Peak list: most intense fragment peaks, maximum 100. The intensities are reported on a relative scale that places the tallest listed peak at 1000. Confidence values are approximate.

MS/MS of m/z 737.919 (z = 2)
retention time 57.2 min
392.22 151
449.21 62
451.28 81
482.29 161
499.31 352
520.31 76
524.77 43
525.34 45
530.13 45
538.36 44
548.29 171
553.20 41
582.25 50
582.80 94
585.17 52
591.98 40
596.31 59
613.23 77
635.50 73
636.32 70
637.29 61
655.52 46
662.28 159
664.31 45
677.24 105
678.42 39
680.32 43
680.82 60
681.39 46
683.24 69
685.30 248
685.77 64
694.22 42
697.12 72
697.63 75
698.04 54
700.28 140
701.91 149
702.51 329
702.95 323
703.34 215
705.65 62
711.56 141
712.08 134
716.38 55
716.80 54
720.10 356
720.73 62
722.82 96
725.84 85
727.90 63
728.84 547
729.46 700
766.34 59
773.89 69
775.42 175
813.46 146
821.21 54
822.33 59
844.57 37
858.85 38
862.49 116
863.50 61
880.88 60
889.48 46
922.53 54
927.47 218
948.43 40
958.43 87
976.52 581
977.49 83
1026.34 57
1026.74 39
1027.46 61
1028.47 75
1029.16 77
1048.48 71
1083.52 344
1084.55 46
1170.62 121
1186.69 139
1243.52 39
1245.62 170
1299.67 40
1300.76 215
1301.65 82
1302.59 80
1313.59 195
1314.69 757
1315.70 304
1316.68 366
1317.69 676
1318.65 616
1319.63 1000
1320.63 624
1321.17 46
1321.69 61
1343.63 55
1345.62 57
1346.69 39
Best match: (tmtpro)-SGVNLSNPINR [0.99]
Elemental formula: C56[13C]7H108N18[15N]2O20 | Monoisotopic mass: 1473.8224 Da | Matched intensity: 28% | Backbone bonds with an ion: 9 of 10 | From protein: UPF0182 protein KY5_5326 (KY5_5326, A0A291QFT9) | Residues: 523-533 | Species: Streptomyces formicae | Observed mass: 1473.823 Da | Residues whose order the peaks leave open: P8-I9
What each peak is: 976.52: b7 | 728.84: precursor-H2O^2 | 499.31: y4 | 1083.52: y10 | 927.47: y8 | 1300.76: b10 | 775.42: b5 | 548.29: b3 | 482.29: y4-NH3 | 662.28: b4 | 392.22: b1 | 813.46: y7 | 700.28: y6 | 1186.69: b9 | 862.49: b6 | 958.43: b7-H2O | 977.49: b7 iso1 | 1301.65: b10 iso1 | 613.23: y5 | 520.31: a3 | 449.21: b2 | 863.50: b6 iso1 | 596.31: y5-NH3 | 1084.55: y10 iso1

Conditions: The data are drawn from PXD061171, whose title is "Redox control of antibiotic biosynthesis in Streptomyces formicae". This sample is of Streptomyces formicae origin. Experimental condition: material: whole-cell biomass; medium: SFM agar; time: 5 days growth. Cleaved with trypsin. Data were collected with CID fragmentation on Orbitrap Eclipse. Fragment tolerance: 0.5 m/z.